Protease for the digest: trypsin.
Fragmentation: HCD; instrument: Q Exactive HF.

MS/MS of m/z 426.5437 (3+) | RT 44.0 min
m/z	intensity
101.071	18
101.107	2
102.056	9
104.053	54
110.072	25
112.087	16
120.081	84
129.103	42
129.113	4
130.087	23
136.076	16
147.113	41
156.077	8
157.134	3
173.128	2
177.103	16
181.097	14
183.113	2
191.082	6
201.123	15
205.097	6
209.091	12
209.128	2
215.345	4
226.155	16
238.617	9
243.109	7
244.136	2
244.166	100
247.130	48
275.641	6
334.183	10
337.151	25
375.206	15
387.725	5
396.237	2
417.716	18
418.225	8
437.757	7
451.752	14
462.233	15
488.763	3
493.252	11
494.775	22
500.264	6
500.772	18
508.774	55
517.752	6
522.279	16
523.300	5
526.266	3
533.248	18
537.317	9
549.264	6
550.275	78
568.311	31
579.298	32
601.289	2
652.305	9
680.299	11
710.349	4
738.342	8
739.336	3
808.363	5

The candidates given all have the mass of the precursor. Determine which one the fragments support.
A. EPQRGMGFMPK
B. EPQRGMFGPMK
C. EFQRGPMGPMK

Option: A; peptide: EPQRGMGFMPK. Matched b and y ion counts: 8 for A, 6 for B and 2 for C.

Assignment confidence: 99%
Assigned peaks: y2 (244.166), imm F (120.081), b5-H2O (550.275), imm M (104.053), b4-H2O^2+ (247.130), y1-H2O (129.103), y1 (147.113), y5 (579.298), b3-H2O (337.151), y1-NH3 (130.087), imm Q (101.071), internal GF-CO (177.103), y2-H2O (226.155), y4 (522.279), imm R-NH3 (112.087), y3 (375.206), y8^2+ (462.233), b2-H2O (209.091), b4-H2O (493.252), a1 (102.056), b7-H2O (738.342), internal GF (205.097), b5-H2O^2+ (275.641), y9-NH3^2+ (517.752), y6 (710.349), imm R (129.113), y9^2+ (526.266), imm K (101.107)